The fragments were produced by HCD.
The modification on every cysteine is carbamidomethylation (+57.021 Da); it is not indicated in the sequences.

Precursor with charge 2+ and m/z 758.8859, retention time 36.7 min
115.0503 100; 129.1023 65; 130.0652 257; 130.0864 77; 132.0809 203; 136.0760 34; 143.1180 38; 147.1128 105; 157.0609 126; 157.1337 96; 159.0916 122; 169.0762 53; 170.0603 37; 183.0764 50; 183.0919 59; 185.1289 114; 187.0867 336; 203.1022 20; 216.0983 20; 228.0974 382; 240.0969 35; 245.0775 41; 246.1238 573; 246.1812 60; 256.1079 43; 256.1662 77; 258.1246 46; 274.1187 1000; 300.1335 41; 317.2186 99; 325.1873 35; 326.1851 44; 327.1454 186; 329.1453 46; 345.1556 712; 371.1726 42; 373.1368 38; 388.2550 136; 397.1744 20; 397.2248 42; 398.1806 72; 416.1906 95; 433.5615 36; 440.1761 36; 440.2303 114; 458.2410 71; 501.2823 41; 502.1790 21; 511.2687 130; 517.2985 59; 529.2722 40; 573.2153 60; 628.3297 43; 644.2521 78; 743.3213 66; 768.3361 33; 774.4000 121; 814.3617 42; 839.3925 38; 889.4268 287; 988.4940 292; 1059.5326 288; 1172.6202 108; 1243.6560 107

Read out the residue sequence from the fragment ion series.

Since the precursor at m/z 758.8859 has charge 2+, its neutral mass is 1515.757 Da.

With water plus a proton (19.018) as the starting point, the y ladder from the C-terminus reads:
y1 147.1128: +128.0950 = K
y2 246.1812: +99.0684 = V
y3 317.2186: +71.0374 = A
y4 388.2550: +71.0364 = A
y5 517.2985: +129.0435 = E
y7 774.4000: +257.1015 = tentatively A + W, or C(+57.02) + P, or E + Q, order unknown
y8 889.4268: +115.0268 = D
y9 988.4940: +99.0672 = V
y10 1059.5326: +71.0386 = A
y11 1172.6202: +113.0876 = L/I
y12 1243.6560: +71.0358 = A
Step from the last y ion to MH+: 273.11 = tentatively C(+57.02) + L/I, or S + W, order unknown

b ladder from the N-terminus, baseline proton = 1.007:
b2 274.1187: +273.1114 = tentatively C(+57.02) + L/I, or S + W, order unknown
b3 345.1556: +71.0369 = A
b4 458.2410: +113.0854 = L/I
b5 529.2722: +71.0312 = A

What the steps support is (273.1114 Da)ALAVD(257.1015 Da)EAAVK; they leave the rest open. L stands for leucine or isoleucine, which have the same mass.

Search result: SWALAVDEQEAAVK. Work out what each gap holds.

The gap of 273.1114 is SW, calculated 273.111.
The gap of 257.1015 is EQ, calculated 257.101.
Peptide mass: 1515.757 Da (calculated).

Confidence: 0.99
Fragment assignments:
274.1187,b2
345.1556,b3
246.1238,a2
988.4940,y9
1059.5326,y10
889.4268,y8
327.1454,b3-H2O
388.2550,y4
511.2687,b5-H2O
159.0916,immonium W
774.4000,y7
185.1289,internal-AL
440.2303,b4-H2O
1172.6202,y11
1243.6560,y12
147.1128,y1
317.2186,y3
157.1337,internal-AL-CO
130.0864,y1-NH3
256.1662,internal-ALA
458.2410,b4
129.1023,y1-H2O
246.1812,y2
517.2985,y5
329.1453,internal-QEA
258.1246,internal-WA
256.1079,b2-H2O
628.3297,y6-NH3
501.2823,a5
245.0775,internal-DE
529.2722,b5
373.1368,internal-DEQ
502.1790,internal-DEQE